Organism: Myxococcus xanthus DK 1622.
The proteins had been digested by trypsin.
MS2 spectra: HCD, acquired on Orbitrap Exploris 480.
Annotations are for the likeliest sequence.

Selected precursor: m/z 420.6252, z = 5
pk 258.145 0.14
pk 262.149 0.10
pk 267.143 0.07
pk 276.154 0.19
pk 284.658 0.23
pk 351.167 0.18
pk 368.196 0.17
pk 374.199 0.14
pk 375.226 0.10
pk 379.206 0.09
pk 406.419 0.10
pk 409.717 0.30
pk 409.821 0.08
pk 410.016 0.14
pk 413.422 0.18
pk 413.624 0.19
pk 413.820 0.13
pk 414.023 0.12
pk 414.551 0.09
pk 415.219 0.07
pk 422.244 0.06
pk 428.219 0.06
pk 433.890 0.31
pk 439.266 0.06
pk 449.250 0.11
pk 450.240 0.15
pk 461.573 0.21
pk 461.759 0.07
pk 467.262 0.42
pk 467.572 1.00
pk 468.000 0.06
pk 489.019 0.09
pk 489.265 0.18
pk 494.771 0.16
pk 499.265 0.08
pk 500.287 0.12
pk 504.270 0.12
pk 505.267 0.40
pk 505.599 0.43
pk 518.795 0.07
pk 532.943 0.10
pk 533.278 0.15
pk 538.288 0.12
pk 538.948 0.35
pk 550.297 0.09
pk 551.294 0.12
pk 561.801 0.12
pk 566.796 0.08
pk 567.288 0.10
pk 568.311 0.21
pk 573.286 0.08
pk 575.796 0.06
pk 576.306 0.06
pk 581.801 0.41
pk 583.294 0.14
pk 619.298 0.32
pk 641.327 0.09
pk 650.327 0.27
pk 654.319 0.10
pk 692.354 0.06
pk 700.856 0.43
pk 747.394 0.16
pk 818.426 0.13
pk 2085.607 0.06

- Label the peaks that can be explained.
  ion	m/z
y13+++	467.572
y14+++ 13C	505.599
y13++	700.856
b4-H2O	467.262
y11++	581.801
y14+++	505.267
y15+++	538.948
y5	619.298
y12+++	433.890
y7++	409.717
y12++	650.327
b5-H2O++	284.658
b5-H2O	568.311
y2	276.154
b3-H2O	368.196
y6	747.394
y9++	494.771
y6++	374.199
y2-H2O	258.145
y7	818.426
y10++	538.288
y4	504.270
y3	375.226
y12-H2O++	641.327
y11-NH3++	573.286
b11-H2O++	575.796

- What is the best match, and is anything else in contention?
  EQKVTITHSSGLAKDEVEK
Probability: 0.99
Competing matches: none found

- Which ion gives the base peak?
  Ion: y13+++. m/z: 467.572. Corresponds to the last 13 residues (THSSGLAKDEVEK), charge 3+.

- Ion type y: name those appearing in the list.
  y2, y3, y4, y5, y6, y7, y9, y10, y11, y12, y13, y14 and y15.

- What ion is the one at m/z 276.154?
  The annotation at m/z 276.154 is y2, which stands for the last 2 residues (EK), charge 1+.